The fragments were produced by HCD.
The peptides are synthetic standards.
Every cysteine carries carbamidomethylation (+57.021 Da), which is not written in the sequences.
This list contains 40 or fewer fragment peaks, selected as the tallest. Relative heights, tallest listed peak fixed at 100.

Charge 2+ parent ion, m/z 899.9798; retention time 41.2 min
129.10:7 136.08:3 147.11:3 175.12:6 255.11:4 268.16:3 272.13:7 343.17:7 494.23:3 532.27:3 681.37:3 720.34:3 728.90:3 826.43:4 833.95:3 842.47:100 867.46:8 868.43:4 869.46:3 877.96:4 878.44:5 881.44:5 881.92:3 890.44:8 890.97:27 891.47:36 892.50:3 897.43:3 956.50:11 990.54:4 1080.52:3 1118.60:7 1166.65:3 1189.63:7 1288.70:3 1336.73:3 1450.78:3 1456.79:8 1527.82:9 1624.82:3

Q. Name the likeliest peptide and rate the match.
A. DRAPAVAGAFPLGLNSSR
Certainty: 99%

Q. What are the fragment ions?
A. [(175.12, "y1"), (255.11, "b2-17"), (268.16, "int PAV"), (272.13, "b2"), (343.17, "b3"), (494.23, "b5-17"), (681.37, "b7"), (728.90, "y15^2"), (826.43, "y8-17"), (833.95, "y17-17^2"), (842.47, "y17^2"), (890.97, "precursor-18^2"), (891.47, "precursor-17^2"), (956.50, "b10"), (990.54, "y9"), (1118.60, "y11"), (1189.63, "y12"), (1288.70, "y13"), (1336.73, "b14"), (1450.78, "b15"), (1456.79, "y15"), (1527.82, "y16"), (1624.82, "b17")]

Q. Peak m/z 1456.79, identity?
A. The peak at m/z 1456.79 is the ion y15, which here means the last 15 residues (PAVAGAFPLGLNSSR), charge 1+.

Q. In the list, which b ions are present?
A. b2, b3, b7, b10, b14, b15 and b17.

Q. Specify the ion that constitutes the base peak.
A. m/z 842.47 is due to y17^2, that is, the last 17 residues (RAPAVAGAFPLGLNSSR), charge 2+.

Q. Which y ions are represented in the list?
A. y1, y9, y11, y12, y13, y15, y16 and y17.